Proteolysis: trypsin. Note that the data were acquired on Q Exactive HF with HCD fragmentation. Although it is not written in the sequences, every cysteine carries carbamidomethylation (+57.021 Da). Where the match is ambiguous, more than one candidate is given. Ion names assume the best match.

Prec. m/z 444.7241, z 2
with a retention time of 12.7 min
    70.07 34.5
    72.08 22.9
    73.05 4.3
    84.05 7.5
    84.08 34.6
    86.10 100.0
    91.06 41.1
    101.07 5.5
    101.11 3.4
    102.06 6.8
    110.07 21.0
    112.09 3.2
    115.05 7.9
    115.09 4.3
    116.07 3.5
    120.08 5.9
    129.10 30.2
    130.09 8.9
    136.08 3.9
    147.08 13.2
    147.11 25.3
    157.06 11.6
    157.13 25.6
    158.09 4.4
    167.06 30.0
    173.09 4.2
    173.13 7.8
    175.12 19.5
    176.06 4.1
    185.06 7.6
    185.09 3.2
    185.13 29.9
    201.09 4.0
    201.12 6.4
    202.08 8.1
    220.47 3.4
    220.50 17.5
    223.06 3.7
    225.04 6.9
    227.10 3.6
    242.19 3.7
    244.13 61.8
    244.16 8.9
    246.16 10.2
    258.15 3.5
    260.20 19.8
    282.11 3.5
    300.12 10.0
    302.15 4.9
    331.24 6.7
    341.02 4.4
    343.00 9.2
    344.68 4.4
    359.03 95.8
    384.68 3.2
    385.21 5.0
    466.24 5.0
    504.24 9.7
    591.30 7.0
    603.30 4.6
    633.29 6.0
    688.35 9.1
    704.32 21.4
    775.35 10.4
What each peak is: y1 +R 175.12, y4 +AEE 504.24, y5 +E 633.29, y6 +A 704.32, b2 +AI 185.13, b4 +AE 385.21, y1-NH3 158.09, a2 157.13, imm E-H2O 84.05, imm L/I 86.10, imm E 102.06, imm R-NH3 112.09
Rank 1: AIAEAEER
Confidence in the match: 60%